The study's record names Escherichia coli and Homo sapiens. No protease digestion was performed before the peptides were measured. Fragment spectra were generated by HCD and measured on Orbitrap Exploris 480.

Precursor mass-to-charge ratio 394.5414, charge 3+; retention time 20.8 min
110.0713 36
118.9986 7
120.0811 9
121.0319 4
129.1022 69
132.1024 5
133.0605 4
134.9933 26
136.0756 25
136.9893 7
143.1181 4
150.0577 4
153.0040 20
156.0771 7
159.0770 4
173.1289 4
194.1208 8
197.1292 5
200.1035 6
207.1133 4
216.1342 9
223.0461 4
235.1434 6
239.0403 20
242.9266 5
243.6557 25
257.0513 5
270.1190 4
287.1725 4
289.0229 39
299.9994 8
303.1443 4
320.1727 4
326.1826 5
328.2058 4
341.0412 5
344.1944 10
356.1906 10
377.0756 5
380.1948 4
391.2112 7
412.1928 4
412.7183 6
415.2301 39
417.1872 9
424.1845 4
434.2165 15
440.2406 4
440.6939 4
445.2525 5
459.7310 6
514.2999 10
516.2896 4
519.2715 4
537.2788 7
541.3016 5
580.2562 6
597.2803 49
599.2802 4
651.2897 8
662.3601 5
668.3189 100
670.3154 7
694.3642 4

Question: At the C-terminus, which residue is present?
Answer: Methionine (M).

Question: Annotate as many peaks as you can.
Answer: y5 668.32, y4 597.28, b4 415.23, Y immonium 136.08, y3 434.22, b3 344.19, b5 514.30, y3-NH3 417.19, b2 216.13, y5-NH3 651.29, int(AYR) 391.21, y4-NH3 580.26, b3-H2O 326.18, int(AYRQ) 519.27, y1 150.06

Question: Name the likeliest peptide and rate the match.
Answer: SKQAVAYRQM
P(correct): 99%

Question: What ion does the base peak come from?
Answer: The ion observed at m/z 668.3189 is y5. It represents the last 5 residues (AYRQM), charge 1+.